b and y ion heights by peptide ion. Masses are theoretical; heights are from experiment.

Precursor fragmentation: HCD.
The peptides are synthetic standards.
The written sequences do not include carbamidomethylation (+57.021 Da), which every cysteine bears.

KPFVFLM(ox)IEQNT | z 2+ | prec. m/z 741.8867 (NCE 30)
120.066 27 y1
226.155 37 b2
234.108 79 y2
362.167 32 y3
366.726 8 b6 2+
373.223 29 b3
440.243 69 b7 2+
472.292 87 b4
491.210 3 y4
496.786 14 b8 2+
561.307 20 b9 2+
619.360 48 b5
625.336 13 b10 2+
682.358 10 b11 2+
732.444 77 b6
879.480 100 b7
992.564 73 b8
1011.482 2 y8
1121.606 83 b9
1249.665 43 b10
1363.708 2 b11

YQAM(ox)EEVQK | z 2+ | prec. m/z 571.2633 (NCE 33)
147.113 21 y1
275.171 23 y2
292.129 57 b2
363.166 11 b3
374.240 21 y3
390.184 3 y6 2+
503.282 14 y4
510.202 3 b4
632.325 25 y5
768.287 6 b6
779.360 19 y6
850.398 100 y7
978.456 7 y8

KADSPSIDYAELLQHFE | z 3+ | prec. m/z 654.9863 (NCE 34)
148.060 16 y1
200.139 2 b2
293.645 1 b6 2+
295.129 23 y2
315.166 8 b3
337.169 9 y5 2+
350.187 2 b7 2+
393.711 5 y6 2+
402.198 15 b4
407.701 15 b8 2+
432.188 95 y3
489.232 15 b9 2+
499.251 2 b5
524.751 11 b10 2+
560.246 32 y4
586.283 37 b6
589.272 7 b11 2+
645.814 2 b12 2+
673.330 52 y5
699.367 23 b7
786.414 32 y6
814.394 100 b8
834.915 2 b15 2+
915.457 25 y7
977.457 31 b9
986.494 15 y8
1048.495 16 b10
1149.557 4 y9
1177.537 25 b11
1264.584 2 y10
1290.621 5 b12

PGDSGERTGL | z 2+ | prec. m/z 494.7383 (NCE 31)
132.102 3 y1
155.081 15 b2
270.108 14 b3
357.140 5 b4
429.191 5 b9 2+
446.272 5 y4
575.315 3 y5
632.336 16 y6
699.306 2 b7
719.368 43 y7
834.395 29 y8
891.417 100 y9

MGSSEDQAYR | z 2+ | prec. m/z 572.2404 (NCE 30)
175.119 14 y1
189.069 32 b2
276.101 15 b3
338.182 16 y2
363.133 1 b4
409.219 18 y3
434.693 5 y7 2+
478.209 4 y8 2+
492.176 2 b5
537.278 31 y4
607.203 2 b6
652.305 48 y5
781.348 36 y6
868.380 46 y7
955.412 46 y8
1012.433 100 y9

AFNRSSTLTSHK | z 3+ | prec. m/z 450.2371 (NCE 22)
147.113 6 y1
219.113 11 b2
236.629 5 y4 2+
245.132 1 b4 2+
284.172 4 y2
288.648 2 b5 2+
293.171 9 y5 2+
332.164 5 b6 2+
343.695 10 y6 2+
371.204 9 y3
382.688 4 b7 2+
387.211 5 y7 2+
430.727 3 y8 2+
439.230 9 b8 2+
472.251 52 y4
489.257 2 b4
489.754 3 b9 2+
508.778 3 y9 2+
565.799 100 y10 2+
576.289 3 b5
585.336 22 y5
601.799 3 b11 2+
639.333 28 y11 2+
663.321 9 b6
686.383 11 y6
764.369 17 b7
773.415 7 y7
877.453 3 b8

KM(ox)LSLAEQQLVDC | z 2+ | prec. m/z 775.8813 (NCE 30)
179.048 57 y1
294.075 100 y2
393.144 18 y3
459.242 10 b8 2+
506.228 7 y4
523.271 36 b9 2+
579.813 14 b10 2+
629.347 3 b11 2+
634.286 6 y5
686.861 3 b12 2+
917.476 14 b8
1045.535 21 b9
1158.619 17 b10
1257.687 14 b11
1372.714 5 b12

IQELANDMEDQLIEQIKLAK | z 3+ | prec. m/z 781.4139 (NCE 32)
147.113 25 y1
218.150 30 y2
242.150 100 b2
331.234 40 y3
371.193 72 b3
459.329 43 y4
484.277 15 b4
555.314 5 b5
572.413 19 y5
592.374 4 y10 2+
700.472 20 y6
714.409 7 y12 2+
779.929 13 y13 2+
784.384 6 b7
829.514 62 y7
837.443 10 y14 2+
894.464 28 y15 2+
929.983 37 y16 2+
942.598 51 y8
986.525 23 y17 2+
1051.046 31 y18 2+
1055.682 26 y9
1098.564 5 b19 2+
1159.494 9 b10
1183.741 13 y10
1298.768 24 y11
1427.810 17 y12
1673.878 4 y14
1787.921 4 y15

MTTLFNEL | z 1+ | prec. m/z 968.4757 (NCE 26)
233.095 12 b2
261.145 13 y2
334.143 50 b3
375.187 41 y3
447.227 86 b4
522.256 70 y4
594.296 55 b5
635.340 23 y5
708.339 40 b6
736.388 23 y6
837.381 100 b7

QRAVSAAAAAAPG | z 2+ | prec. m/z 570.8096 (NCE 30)
173.092 100 y2
244.129 18 y3
315.166 1 y4
342.693 6 b7 2+
378.212 38 b8 2+
413.730 51 b9 2+
449.249 13 b10 2+
455.272 1 b4
613.342 1 b6
684.379 4 b7
755.416 9 b8
826.453 9 b9
897.490 14 b10
968.527 65 b11